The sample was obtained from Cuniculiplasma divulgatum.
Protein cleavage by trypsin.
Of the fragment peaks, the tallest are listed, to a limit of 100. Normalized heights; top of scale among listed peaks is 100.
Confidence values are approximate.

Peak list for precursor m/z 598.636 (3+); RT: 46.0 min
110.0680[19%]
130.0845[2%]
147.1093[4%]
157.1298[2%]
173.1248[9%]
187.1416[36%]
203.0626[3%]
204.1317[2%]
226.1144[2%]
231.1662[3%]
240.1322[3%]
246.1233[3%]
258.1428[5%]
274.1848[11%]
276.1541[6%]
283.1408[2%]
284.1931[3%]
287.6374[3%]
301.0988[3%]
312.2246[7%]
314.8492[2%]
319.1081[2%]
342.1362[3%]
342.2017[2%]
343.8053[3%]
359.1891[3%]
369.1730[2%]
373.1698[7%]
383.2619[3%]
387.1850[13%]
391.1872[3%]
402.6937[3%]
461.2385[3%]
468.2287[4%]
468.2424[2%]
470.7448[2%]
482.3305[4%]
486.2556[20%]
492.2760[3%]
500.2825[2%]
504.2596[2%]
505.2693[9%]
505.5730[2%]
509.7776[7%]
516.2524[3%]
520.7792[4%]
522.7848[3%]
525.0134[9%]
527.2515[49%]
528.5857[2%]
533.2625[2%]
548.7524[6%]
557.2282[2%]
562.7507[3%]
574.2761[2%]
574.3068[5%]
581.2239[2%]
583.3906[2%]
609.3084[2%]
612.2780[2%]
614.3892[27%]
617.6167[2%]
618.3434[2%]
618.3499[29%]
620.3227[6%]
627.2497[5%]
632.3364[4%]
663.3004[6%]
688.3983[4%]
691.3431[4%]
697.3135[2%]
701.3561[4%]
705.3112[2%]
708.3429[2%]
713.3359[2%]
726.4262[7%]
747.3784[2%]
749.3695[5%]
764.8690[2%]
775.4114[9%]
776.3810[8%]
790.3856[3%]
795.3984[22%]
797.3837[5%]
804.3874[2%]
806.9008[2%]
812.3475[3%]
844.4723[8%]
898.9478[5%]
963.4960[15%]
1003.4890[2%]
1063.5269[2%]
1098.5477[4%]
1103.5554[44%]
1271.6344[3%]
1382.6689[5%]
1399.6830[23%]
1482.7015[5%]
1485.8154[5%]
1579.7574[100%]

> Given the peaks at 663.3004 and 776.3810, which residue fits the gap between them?
Observed difference: 113.0806. Matching residue: leucine or isoleucine (L/I). Residue mass: 113.0841.

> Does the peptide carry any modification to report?
No, there is none to report.

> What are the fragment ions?
y2 at 276.15 | y3 at 391.19 | y6 at 663.30 | y7 at 776.38 | y10 at 1063.53 | y13^2 at 713.34 | y14 at 1482.70 | y15 at 1579.76 | y15^2 at 790.39 | y1-17 at 130.08 | y2-18 at 258.14 | y3-18 at 373.17 | a2 at 187.14 | a3 at 284.19 | internal GPQ at 283.14 | internal PGPQHG at 574.28

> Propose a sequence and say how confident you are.
TLPGPQHGMVIGNTDEK 99%

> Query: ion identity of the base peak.
The peak at m/z 1579.7574 is assigned to y15, which represents the last 15 residues (PGPQHGMVIGNTDEK), charge 1+.

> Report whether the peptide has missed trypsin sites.
No site was missed.